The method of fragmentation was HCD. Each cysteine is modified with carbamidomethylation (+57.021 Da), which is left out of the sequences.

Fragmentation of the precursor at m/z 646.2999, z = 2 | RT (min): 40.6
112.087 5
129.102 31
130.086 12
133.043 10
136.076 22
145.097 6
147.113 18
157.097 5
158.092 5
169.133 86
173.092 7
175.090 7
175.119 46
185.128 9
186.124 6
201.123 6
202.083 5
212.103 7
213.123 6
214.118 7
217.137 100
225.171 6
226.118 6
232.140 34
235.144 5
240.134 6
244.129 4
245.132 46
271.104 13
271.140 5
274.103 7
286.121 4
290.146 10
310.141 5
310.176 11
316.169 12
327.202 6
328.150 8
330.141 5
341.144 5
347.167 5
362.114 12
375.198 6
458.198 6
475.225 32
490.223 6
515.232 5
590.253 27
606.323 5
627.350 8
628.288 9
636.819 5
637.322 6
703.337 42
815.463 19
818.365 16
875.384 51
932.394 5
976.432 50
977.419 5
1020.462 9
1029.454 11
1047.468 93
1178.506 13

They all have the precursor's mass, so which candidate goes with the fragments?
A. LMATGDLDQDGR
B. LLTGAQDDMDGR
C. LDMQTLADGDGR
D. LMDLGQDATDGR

Answer: A, LMATGDLDQDGR.

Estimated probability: 99%
Annotated peaks: 175.119 -> y1, 232.140 -> y2, 347.167 -> y3, 475.225 -> y4, 590.253 -> y5, 703.337 -> y6, 818.365 -> y7, 875.384 -> y8, 976.432 -> y9, 1047.468 -> y10, 1178.506 -> y11, 245.132 -> b2, 316.169 -> b3, 158.092 -> y1-NH3, 330.141 -> y3-NH3, 458.198 -> y4-NH3, 1029.454 -> y10-H2O, 515.232 -> y10-H2O(2+), 217.137 -> a2, 145.097 -> internal-AT-CO, 173.092 -> internal-AT, 274.103 -> internal-TGD, 112.087 -> Imm-R-NH3